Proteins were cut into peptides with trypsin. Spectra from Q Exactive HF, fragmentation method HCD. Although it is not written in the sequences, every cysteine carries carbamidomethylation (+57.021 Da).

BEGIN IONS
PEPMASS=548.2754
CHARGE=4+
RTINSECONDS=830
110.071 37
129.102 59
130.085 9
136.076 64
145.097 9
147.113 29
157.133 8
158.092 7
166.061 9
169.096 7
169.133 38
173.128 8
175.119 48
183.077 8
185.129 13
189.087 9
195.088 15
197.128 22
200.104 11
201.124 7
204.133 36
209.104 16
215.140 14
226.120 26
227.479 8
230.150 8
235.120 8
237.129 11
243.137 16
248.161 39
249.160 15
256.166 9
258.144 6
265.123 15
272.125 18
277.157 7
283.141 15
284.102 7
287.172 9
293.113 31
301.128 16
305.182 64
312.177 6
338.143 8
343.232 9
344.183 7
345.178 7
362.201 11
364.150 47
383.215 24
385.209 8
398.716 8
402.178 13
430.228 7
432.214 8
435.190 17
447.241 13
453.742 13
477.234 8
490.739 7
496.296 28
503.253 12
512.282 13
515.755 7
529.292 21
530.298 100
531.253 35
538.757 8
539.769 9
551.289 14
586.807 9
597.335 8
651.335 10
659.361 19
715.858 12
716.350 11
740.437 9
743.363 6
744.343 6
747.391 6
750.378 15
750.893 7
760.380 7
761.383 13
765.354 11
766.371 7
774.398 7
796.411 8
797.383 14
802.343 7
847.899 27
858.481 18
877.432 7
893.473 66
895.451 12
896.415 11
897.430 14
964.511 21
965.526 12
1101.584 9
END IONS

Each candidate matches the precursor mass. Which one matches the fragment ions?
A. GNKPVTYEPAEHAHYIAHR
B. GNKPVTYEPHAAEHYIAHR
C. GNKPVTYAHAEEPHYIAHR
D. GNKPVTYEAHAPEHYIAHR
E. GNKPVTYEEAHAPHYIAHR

E

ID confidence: 0.99
Assignments: imm H (110.07) | imm Y (136.08) | y1-17 (158.09) | y1 (175.12) | b3-17 (283.14) | y2 (312.18) | internal EAH (338.14) | y3 (383.22) | y6^2 (398.72) | y7^2 (447.24) | b5 (496.30) | y9^2 (551.29) | y10^2 (586.81) | b6 (597.34) | y11^2 (651.34) | y5 (659.36) | y12^2 (715.86) | b7-17 (743.36) | b14^2 (766.37) | y6 (796.41) | y13^2 (797.38) | b15^2 (847.90) | y7 (893.47) | y15^2 (897.43) | y8 (964.51) | y9 (1101.58)